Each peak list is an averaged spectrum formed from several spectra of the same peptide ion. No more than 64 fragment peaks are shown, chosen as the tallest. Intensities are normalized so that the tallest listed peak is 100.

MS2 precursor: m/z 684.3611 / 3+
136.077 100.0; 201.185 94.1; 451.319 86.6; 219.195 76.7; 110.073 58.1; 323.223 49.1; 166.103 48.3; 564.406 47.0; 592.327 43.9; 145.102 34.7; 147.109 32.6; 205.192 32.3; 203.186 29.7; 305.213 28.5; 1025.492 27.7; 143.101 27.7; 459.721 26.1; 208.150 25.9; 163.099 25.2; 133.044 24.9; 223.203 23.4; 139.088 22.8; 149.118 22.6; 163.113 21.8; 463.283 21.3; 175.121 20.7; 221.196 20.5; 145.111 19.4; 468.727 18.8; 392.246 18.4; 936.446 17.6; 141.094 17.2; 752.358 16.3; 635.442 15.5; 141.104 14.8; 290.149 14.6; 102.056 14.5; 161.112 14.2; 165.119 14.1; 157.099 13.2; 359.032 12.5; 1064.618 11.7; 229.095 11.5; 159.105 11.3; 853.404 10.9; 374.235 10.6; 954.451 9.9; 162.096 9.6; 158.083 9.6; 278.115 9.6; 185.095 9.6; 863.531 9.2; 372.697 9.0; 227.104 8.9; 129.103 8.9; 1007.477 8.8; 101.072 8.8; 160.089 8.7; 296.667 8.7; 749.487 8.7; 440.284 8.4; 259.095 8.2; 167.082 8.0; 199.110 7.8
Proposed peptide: [+304.2054]-SAEC[+57.0215]TTAYNNALK[+304.2054]
Estimated probability: 99%
Could also be: -
Mods: an iTRAQ 8-plex tag on the N-terminus, carbamidomethylation on C4 and an iTRAQ 8-plex tag on K13; Theoretical neutral mass: 2050.0615 Da; Share of listed intensity explained: 34%; From protein: UPF0441 protein YgiB (ygiB, P0ADT2); Organism: Escherichia coli; Residues whose order the peaks leave open: none
Marked peaks: 102.056 is imm(E); 133.044 is imm(C(cam)); 136.077 is imm(Y); 305.213 is cleaved tag; 392.246 is b1; 451.319 is y1; 463.283 is b2; 564.406 is y2; 592.327 is b3; 635.442 is y3; 749.487 is y4; 752.358 is b4; 853.404 is b5; 863.531 is y5; 936.446 is b6-H2O; 954.451 is b6; 1007.477 is b7-H2O; 1025.492 is b7

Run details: organism=Escherichia coli. The peptide ions were fragmented by HCD.